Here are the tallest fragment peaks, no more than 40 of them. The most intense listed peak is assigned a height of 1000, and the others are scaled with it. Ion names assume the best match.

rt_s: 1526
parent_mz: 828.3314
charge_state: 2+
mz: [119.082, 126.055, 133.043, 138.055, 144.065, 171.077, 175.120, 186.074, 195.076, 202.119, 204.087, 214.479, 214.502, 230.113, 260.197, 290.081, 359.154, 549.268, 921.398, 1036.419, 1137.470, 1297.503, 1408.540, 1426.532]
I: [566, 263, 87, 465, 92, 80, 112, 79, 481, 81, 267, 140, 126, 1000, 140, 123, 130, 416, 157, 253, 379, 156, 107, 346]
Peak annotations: C(cam) immonium (133.043); a2 (202.119); b2 (230.113); y2 (260.197); EC(cam) internal (290.081); b3 (359.154); y4 (549.268); y7 (921.398); y8 (1036.419); y9 (1137.470); y10 (1297.503); y11-H2O (1408.540); y11 (1426.532)
Leading candidate: TQEC(cam)TDENEC(cam)ELK - 0.99
PTMs: carbamidomethylation on C4 and carbamidomethylation on C10; Intensity explained: 56%; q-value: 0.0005; Taxon: Dreissena polymorpha; Neutral mass: 1654.648 Da; Order not shown by the fragments: T1-Q2, E7-E9, C10-E11, L12-K13

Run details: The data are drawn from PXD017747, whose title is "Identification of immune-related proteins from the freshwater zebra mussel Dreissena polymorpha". Organism(s): Dreissena polymorpha. For digestion, trypsin was used. What were the spectra measured on? Q Exactive HF.